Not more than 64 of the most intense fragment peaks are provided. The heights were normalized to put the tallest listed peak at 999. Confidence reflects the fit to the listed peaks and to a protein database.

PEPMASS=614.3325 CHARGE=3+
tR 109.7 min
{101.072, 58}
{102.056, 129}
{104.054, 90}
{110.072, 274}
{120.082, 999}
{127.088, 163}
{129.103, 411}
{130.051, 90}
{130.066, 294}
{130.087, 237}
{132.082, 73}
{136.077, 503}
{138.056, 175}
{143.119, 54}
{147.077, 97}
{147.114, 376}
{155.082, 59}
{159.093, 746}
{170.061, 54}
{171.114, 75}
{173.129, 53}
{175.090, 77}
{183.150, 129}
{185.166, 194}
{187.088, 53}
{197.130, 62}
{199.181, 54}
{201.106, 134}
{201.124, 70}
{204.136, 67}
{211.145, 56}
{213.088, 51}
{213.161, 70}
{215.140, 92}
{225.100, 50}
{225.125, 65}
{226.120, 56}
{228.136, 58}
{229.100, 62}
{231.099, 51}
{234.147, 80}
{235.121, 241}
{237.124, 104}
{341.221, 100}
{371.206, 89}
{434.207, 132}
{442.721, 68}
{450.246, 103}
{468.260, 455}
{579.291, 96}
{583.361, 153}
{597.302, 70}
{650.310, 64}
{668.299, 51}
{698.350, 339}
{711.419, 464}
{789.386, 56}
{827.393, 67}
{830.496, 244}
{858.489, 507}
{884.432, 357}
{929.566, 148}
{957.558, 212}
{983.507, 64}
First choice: VRLVDAGFVWTEPHSK, probability 99%
Elemental formula: C85H129N23O23; Calculated mass: 1839.9632 Da; Bonds covered: 10 of 15; Observed mass: 1839.976 Da
Fragment assignments:
m/z 147.114: y1
m/z 234.147: y2
m/z 371.206: y3
m/z 468.260: y4
m/z 597.302: y5
m/z 698.350: y6
m/z 884.432: y7
m/z 442.721: y7++
m/z 983.507: y8
m/z 583.361: b5
m/z 711.419: b7
m/z 858.489: b8
m/z 957.558: b9
m/z 129.103: y1-H2O
m/z 130.087: y1-NH3
m/z 450.246: y4-H2O
m/z 226.120: y4-NH3++
m/z 579.291: y5-H2O
m/z 434.207: y7-NH3++
m/z 830.496: a8
m/z 929.566: a9
m/z 185.166: internal LV-CO
m/z 213.088: internal TE-H2O
m/z 213.161: internal LV
m/z 225.100: internal HS
m/z 231.099: internal TE
m/z 235.121: internal PH
m/z 102.056: Imm-E
m/z 110.072: Imm-H
m/z 120.082: Imm-F
m/z 159.093: Imm-W

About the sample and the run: The sample was obtained from Homo sapiens. Digest: trypsin. How were the ions fragmented? By HCD.